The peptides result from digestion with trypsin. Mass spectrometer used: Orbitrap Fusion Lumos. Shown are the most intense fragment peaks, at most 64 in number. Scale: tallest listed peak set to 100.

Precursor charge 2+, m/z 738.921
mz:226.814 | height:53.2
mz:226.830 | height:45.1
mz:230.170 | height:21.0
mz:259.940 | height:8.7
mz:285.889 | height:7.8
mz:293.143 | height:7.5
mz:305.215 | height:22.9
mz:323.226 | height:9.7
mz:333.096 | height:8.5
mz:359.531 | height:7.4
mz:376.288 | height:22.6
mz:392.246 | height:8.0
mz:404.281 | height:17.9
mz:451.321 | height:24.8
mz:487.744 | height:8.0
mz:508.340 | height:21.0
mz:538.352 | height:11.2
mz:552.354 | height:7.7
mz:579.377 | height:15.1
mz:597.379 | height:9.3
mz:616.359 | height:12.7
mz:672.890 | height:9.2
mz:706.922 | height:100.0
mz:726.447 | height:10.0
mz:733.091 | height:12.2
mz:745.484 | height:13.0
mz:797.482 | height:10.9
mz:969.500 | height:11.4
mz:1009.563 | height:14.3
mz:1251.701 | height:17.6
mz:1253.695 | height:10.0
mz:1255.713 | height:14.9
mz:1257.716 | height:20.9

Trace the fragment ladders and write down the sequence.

The 2+ precursor ion, m/z 738.921, has neutral mass 1475.827 Da.

Series: y; read from: C-terminus; start: water plus a proton (19.018):
y1 451.321: +432.303 = K(+304.21)
y2 508.340: +57.019 = G
y3 579.377: +71.037 = A
y4 726.447: +147.070 = F
y5 797.482: +71.035 = A
From the final y ion to the full peptide (MH+): 679.35 = a gap that this step does not resolve

With a proton (1.007) as the starting point, the b ladder from the N-terminus reads:
b1 404.281: +403.274 = V with the terminal +304.21
b? 969.500: +565.219 = a gap that this step does not resolve
Interval from the last b ion to the full peptide (MH+ less H2O): 489.32 = a gap consistent with G + K(+304.21)

From b 404.281, y 797.482 and the neutral mass: 276.08 = a gap consistent with E + M(+15.99)

Partial sequence: [TMTpro]-V[gap 276.08]AFAGK[TMTpro].

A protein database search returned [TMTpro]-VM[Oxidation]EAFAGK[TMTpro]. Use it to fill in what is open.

- M[Oxidation]E: calculated 276.078, observed 276.08
Calculated mass 1475.830 Da; observed 1475.827 Da.

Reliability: near certain, 99%
Identified fragments: y1 +K[TMTpro] (451.321), y2 +G (508.340), y3 +A (579.377), y4 +F (726.447), y5 +A (797.482), b1 +[TMTpro]-V (404.281), b6 (969.500), y7-CH4SO (1009.563), b3-CH4SO (616.359), a1 (376.288), prec-CH4SO^2 (706.922), whole tag (305.215)